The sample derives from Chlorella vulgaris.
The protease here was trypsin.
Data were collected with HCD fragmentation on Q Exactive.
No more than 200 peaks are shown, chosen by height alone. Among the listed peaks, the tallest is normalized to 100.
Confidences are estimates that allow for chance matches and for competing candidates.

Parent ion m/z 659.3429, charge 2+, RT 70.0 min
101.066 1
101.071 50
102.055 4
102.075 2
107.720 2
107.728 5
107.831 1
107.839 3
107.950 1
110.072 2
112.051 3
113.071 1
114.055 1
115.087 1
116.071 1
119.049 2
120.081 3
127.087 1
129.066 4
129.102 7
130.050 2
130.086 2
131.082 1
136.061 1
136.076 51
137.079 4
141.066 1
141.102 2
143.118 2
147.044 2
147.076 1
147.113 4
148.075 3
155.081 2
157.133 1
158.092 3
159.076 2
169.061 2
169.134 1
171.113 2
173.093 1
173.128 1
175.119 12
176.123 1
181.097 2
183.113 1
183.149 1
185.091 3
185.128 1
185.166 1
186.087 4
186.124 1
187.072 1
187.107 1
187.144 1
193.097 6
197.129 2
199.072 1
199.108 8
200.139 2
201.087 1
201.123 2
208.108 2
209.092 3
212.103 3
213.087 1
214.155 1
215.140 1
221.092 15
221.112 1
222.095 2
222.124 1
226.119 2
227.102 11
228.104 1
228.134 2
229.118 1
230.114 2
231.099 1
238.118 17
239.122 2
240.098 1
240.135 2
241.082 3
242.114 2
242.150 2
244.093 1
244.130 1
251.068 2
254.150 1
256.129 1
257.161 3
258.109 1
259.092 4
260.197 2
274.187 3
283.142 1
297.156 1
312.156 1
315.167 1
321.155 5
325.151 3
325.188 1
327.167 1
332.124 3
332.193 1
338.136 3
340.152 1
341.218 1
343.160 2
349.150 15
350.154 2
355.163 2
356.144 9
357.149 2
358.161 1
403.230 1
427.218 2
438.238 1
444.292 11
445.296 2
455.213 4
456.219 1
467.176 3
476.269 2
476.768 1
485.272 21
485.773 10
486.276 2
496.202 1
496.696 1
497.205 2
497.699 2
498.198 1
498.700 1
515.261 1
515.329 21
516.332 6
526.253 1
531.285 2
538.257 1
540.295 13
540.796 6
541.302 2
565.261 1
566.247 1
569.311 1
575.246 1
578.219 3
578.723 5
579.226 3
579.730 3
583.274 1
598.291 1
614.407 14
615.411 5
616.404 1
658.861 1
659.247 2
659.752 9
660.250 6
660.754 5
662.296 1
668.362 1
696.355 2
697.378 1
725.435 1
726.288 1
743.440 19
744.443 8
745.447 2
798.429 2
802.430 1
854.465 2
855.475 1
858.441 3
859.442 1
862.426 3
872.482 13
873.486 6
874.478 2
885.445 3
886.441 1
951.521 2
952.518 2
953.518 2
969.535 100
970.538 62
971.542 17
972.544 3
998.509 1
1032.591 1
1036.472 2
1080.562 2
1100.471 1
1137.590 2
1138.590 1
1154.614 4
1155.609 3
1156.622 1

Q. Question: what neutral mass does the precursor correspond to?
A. That works out to 1316.671 Da: (m/z − 1.00728) × 2.

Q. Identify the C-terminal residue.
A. That is arginine (R).

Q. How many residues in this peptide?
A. Number of residues: 12.

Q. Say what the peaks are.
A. 101.071 Imm-Q, 102.055 Imm-E, 102.075 Imm-Q M+1, 129.066 internal AG, 136.076 Imm-Y, 137.079 Imm-Y M+1, 143.118 internal VA-CO, 158.092 y_1-NH3, 171.113 internal VA, 175.119 y_1, 176.123 y_1 M+1, 186.087 internal GQ, 193.097 a_2, 199.108 internal PE-CO, 201.123 internal EV-CO, 209.092 internal PE-H2O, 221.092 b_2, 222.095 b_2 M+1, 226.119 internal QP, 227.102 internal PE, 228.104 internal PE M+1, 228.134 internal VAG, 229.118 internal EV, 231.099 internal EE-CO, 241.082 internal EE-H2O, 242.150 internal AGL, 257.161 y_2-NH3, 259.092 internal EE, 274.187 y_2, 283.142 internal GQP, 321.155 a_3, 332.124 b_3-NH3, 338.136 internal PEE-H2O, 340.152 internal EEV-H2O, 341.218 internal VAGL, 349.150 b_3, 350.154 b_3 M+1, 355.163 internal QPE, 356.144 internal PEE, 357.149 internal PEE M+1, 358.161 internal EEV, 444.292 y_4, 445.296 y_4 M+1, 455.213 internal PEEV, 456.219 internal PEEV M+1, 476.269 y_9-H2O^2, 476.768 y_9-H2O^2 M+1, 485.272 y_9^2, 485.773 y_9^2 M+1, 486.276 y_9^2 M+2, 515.329 y_5, 516.332 y_5 M+1, 526.253 internal PEEVA, 540.295 y_10-H2O^2, 540.796 y_10-H2O^2 M+1, 541.302 y_10-H2O^2 M+2, 575.246 b_5, 583.274 internal PEEVAG, 725.435 y_7-H2O, 743.440 y_7, 744.443 y_7 M+1, 745.447 y_7 M+2, 854.465 y_8-H2O, 855.475 y_8-H2O M+1, 872.482 y_8, 873.486 y_8 M+1, 951.521 y_9-H2O, 969.535 y_9, 970.538 y_9 M+1, 971.542 y_9 M+2, 972.544 y_9 M+3, 1080.562 y_10-NH3, 1137.590 y_11-NH3, 1138.590 y_11-NH3 M+1, 1154.614 y_11, 1155.609 y_11 M+1, 1156.622 y_11 M+2

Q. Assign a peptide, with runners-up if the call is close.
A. YGQPEEVAGLVR [near certain, 99%]

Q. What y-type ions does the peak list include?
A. y1, y2, y4, y5, y7, y8, y9 and y11.

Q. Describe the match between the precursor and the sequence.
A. Calculated m/z: 659.3435; error: -0.9 ppm.